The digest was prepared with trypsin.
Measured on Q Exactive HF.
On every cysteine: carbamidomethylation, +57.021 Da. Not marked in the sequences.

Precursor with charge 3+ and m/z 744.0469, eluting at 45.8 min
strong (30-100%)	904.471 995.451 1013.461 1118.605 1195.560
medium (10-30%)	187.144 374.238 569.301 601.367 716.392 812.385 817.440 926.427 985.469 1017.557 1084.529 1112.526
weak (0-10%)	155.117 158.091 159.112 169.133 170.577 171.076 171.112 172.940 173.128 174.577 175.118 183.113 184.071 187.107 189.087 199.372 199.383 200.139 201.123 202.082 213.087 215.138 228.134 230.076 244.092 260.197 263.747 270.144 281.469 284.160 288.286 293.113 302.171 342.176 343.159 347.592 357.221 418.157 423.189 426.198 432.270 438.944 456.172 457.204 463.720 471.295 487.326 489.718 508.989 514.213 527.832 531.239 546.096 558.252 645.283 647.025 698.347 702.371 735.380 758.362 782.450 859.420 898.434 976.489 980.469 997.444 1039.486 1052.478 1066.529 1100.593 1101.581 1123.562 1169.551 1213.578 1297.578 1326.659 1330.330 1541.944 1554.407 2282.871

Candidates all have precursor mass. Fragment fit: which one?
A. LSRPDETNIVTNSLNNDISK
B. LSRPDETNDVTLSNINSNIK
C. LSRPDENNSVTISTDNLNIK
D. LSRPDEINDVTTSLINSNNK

Answer: C
The b and y ion matches total 4 for A, 6 for B, 20 for C and 4 for D.

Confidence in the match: almost certain
Peak assignments:
  159.112 SV-28 internal
  171.076 ST-18 internal
  173.128 a2
  183.113 b2-18
  184.071 NS-18 internal
  187.107 SV internal
  187.144 TI-28 internal
  189.087 ST internal
  200.139 NL-28 internal
  201.123 b2
  202.082 NS internal
  213.087 PD internal
  215.138 TI internal
  228.134 NL internal
  230.076 DN internal
  244.092 EN internal
  260.197 y2
  284.160 TIS-18 internal
  302.171 TIS internal
  342.176 NLN internal
  343.159 DNL internal
  357.221 b3
  374.238 y3
  418.157 STDN internal
  456.172 PDEN internal
  457.204 DNLN internal
  463.720 b8^2+
  487.326 y4
  569.301 b5
  601.367 y5
  698.347 b6
  716.392 y6
  812.385 b7
  817.440 y7
  898.434 a8
  904.471 y8
  926.427 b8
  985.469 a9
  995.451 b9-18
  1013.461 b9
  1017.557 y9
  1084.529 a10
  1100.593 y10-18
  1101.581 y10-17
  1112.526 b10
  1118.605 y10
  1195.560 b11-18
  1213.578 b11
  1326.659 b12